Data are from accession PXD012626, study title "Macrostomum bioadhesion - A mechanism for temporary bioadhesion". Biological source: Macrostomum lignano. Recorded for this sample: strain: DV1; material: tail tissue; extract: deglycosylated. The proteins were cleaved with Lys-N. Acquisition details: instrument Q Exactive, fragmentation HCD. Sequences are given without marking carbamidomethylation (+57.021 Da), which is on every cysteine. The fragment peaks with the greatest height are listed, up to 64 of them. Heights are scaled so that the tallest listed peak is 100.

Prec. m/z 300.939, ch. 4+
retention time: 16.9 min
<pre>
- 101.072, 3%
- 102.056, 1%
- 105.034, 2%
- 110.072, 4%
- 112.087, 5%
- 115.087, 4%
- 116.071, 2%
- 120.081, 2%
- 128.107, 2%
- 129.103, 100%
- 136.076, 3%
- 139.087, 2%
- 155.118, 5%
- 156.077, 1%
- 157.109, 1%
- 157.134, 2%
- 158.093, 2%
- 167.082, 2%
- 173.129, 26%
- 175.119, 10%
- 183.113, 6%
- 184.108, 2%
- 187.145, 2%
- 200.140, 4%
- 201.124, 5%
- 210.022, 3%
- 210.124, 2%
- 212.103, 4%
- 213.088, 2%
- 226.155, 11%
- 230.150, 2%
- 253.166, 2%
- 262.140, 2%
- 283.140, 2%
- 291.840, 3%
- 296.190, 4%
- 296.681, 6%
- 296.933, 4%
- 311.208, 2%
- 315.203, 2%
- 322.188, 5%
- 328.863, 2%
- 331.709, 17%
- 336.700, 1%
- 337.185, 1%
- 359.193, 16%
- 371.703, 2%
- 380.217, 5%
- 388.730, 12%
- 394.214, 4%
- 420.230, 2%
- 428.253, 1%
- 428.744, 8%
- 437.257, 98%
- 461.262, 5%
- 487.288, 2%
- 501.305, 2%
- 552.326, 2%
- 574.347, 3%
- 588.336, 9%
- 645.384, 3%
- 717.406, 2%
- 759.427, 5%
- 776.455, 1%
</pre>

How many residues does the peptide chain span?
It contains 10 residues.

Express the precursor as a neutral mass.
Multiplying (m/z − 1.00728) by 4 gives a neutral mass of 1199.727 Da.

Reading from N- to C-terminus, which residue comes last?
It is arginine (R).

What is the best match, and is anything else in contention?
KAKPNALRFR [0.99]

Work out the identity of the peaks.
y(1)	175.12
y(2)	322.19
y(4)^2	296.19
y(5)^2	331.71
y(6)	776.46
y(6)^2	388.73
y(7)^2	437.26
y(7)^3	291.84
y(8)^2	501.31
b(2)	200.14
y(1)-H2O	157.11
y(1)-NH3	158.09
y(3)-NH3	461.26
y(4)-NH3	574.35
y(5)-NH3	645.38
y(6)-NH3	759.43
y(6)-NH3^2	380.22
y(7)-NH3^2	428.74
b(2)-NH3	183.11
b(3)-NH3	311.21
precursor-NH3^4	296.68
int PN-CO	184.11
int PN	212.10
int KP	226.16
int PNA	283.14
int PNALR	552.33
imm R-NH3	112.09
imm F	120.08
precursor-NH3^4+i	296.93

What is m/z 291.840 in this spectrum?
It is y(7)^3 at m/z 291.840: the last 7 residues (PNALRFR), charge 3+.

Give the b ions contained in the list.
b2.